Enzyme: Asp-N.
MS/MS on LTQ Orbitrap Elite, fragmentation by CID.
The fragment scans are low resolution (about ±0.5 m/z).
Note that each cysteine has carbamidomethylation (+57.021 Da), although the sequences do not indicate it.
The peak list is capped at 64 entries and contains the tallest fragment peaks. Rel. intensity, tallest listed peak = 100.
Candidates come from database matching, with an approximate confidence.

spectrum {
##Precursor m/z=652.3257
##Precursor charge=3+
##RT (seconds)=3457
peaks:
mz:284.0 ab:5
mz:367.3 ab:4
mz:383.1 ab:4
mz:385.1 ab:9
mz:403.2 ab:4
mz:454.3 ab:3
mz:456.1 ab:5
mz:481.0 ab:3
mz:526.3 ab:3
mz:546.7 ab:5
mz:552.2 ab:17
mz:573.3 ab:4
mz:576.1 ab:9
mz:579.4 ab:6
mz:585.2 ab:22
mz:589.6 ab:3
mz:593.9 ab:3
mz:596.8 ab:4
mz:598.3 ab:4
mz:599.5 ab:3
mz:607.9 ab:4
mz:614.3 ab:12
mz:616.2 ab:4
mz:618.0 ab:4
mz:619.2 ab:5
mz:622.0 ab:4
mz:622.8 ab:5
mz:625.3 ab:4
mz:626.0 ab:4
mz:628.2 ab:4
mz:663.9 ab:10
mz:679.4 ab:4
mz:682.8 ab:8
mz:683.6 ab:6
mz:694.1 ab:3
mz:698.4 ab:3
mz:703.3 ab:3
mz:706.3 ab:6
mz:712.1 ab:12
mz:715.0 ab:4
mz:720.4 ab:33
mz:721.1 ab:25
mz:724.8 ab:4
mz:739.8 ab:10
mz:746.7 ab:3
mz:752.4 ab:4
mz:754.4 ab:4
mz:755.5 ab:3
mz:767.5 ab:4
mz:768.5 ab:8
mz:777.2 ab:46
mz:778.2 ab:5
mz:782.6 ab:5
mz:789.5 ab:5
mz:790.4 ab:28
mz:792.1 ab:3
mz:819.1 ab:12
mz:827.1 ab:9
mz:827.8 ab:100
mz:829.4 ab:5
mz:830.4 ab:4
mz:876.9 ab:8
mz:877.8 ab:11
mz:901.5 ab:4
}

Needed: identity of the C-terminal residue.
Glycine, i.e. G.

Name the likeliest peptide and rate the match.
DSVTINASKEGVRFSCKG - very high, 99%

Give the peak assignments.
y15^2 (827.8); y14^2 (777.2); y13^2 (720.4); y16^3 (585.2); y15^3 or b11^2 (552.2); y17^3 (614.3); b4-H2O (385.1); y16^2 or b16^2 (876.9); y6 (754.4); y5 (598.3); b4 (403.2)